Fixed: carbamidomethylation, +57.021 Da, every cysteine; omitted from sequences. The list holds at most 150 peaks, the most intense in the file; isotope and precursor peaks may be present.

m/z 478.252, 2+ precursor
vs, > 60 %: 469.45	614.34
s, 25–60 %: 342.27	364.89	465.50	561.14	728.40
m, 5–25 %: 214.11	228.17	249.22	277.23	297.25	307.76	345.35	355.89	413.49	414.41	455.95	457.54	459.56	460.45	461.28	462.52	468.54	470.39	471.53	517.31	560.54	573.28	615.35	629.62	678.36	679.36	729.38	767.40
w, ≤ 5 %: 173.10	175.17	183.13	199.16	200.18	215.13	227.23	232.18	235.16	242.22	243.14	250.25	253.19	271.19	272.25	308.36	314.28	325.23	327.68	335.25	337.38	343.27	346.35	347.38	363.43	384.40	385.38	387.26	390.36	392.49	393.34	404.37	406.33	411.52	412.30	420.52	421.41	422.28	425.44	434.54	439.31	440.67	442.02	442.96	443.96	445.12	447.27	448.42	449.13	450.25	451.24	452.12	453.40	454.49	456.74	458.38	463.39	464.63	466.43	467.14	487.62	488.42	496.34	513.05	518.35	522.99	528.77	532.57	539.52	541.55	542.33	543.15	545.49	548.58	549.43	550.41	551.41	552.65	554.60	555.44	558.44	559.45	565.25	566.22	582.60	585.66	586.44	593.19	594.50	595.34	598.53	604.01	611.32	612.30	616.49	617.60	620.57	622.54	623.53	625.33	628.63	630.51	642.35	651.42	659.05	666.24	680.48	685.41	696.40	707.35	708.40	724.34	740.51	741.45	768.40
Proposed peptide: AGVNPGDLGR (confident)
Molecular formula: C39H66N14O14
Calculated monoisotopic mass: 954.4883 Da
Backbone bonds with an ion: 7 of 9
Stretches of unproven order: A1-G2, G9-R10
Marked peaks: 614.34 [y6]; 469.45 [prec-H2O++]; 728.40 [y7]; 364.89 [y7++]; 342.27 [b4]; 615.35 [y6 isotope]; 460.45 [y4]; 414.41 [y8++]; 307.76 [y6++]; 228.17 [b3]; 214.11 [y2-H2O]; 729.38 [y7 isotope]; 517.31 [y5]; 345.35 [y3]; 461.28 [y4 isotope]; 325.23 [b4-NH3]; 611.32 [b7]; 232.18 [y2]; 439.31 [b5]; 422.28 [b5-NH3]; 518.35 [y5 isotope]; 612.30 [b7 isotope]

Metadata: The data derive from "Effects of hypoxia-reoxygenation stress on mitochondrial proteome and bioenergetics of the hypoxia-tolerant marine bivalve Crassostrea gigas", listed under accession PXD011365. organism=Magallana gigas. Sample details: material: gill mitochondria; extract: phosphoprotein-enriched mitochondrial proteins. The protease here was trypsin. Fragment masses are of low resolution, good to about 0.5 m/z.